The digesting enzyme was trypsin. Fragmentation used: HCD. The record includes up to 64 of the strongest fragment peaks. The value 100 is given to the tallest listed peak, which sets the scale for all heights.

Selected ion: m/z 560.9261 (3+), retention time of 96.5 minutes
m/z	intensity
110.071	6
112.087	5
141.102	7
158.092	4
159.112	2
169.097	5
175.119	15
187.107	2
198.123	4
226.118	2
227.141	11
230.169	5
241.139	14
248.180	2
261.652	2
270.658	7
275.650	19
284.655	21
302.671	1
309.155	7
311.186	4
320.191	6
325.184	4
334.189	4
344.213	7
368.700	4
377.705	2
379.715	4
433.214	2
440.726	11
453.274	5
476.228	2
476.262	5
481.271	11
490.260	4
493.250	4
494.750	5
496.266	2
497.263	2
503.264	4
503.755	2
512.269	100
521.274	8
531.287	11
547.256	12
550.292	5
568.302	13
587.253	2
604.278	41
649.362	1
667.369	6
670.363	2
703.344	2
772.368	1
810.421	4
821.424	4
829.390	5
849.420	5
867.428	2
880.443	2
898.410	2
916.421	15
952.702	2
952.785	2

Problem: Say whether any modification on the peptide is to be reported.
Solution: Reportable modification: yes; a TMT 6/10/11-plex tag on the N-terminus and phosphorylation on S7.

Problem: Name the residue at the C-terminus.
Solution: Arginine, i.e. R.

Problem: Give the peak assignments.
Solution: 110.071 (immonium H), 112.087 (immonium R-NH3), 158.092 (y1-NH3), 159.112 (int SV-CO), 169.097 (int SV-H2O), 175.119 (y1), 187.107 (int SV), 230.169 (intact tag), 241.139 (b2(2+)), 275.650 (b3-H2O(2+)), 284.655 (b3(2+)), 325.184 (b4-H2O(2+)), 334.189 (b4(2+)), 344.213 (b1), 368.700 (b5-H2O(2+)), 377.705 (b5(2+)), 433.214 (y5), 440.726 (b7-H3PO4(2+)), 453.274 (a2), 481.271 (b2), 490.260 (b8-H3PO4(2+)), 547.256 (y7), 550.292 (b3-H2O), 568.302 (b3), 587.253 (y8-NH3), 604.278 (y8), 649.362 (b4-H2O), 667.369 (b4), 703.344 (y9), 772.368 (y10-H3PO4), 829.390 (y11-H3PO4), 880.443 (b7-H3PO4), 916.421 (y12-H3PO4)

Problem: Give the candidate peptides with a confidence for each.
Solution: {"[TMT6plex]-NHSVSGS[Phospho]VGGGGGGSR": "90%", "[TMT6plex]-NHSVS[Phospho]GSVGGGGGGSR": "5%"}

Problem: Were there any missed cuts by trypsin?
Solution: No.